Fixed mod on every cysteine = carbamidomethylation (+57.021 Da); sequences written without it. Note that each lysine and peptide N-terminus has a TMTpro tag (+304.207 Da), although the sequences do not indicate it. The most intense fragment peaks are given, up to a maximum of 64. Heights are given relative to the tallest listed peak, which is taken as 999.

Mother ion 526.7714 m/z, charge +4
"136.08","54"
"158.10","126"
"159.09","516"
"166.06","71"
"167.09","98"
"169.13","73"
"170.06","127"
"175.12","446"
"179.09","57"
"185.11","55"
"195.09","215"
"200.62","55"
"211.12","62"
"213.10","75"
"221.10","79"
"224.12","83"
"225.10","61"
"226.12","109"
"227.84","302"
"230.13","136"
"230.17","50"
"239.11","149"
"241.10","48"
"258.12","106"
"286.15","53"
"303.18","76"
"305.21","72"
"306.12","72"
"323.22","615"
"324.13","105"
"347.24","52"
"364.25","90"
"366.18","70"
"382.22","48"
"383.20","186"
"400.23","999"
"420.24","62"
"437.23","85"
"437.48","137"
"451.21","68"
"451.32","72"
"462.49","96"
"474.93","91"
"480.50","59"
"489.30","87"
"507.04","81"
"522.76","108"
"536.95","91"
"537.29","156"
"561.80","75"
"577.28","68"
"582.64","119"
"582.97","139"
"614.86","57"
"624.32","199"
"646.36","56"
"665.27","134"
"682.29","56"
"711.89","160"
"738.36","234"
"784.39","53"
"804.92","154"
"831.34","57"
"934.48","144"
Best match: WATHGEPSPVNSHPQR [fairly confident]
Modifications: only the fixed ones
Calculated monoisotopic mass: 2103.0571 Da
Error: -0.3 ppm
Explained intensity: 40%
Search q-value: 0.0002
Protein match: Glutamine--fructose-6-phosphate aminotransferase [isomerizing] 1 (GFPT1, Q06210)
Species: Homo sapiens
Order not fixed by the main ion series: W1-S8, P9-V10
Fragment ions: y3 = 400.23; imm W = 159.09; y1 = 175.12; y6 = 738.36; y5 = 624.32; y3-NH3 = 383.20; y4 = 537.29; y8 = 934.48; internal HGE = 324.13; y2 = 303.18; whole tag = 305.21; internal HGE-H2O = 306.12; y3++ = 200.62; y2-NH3 = 286.15; b12++ = 784.39; y3-H2O = 382.22

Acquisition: Sample origin: Homo sapiens. Conditions of this sample: method: TMTpro 18-plex, Orbitrap HCD MS2. Proteins were subjected to digestion with trypsin. MS2 fragmentation method: HCD.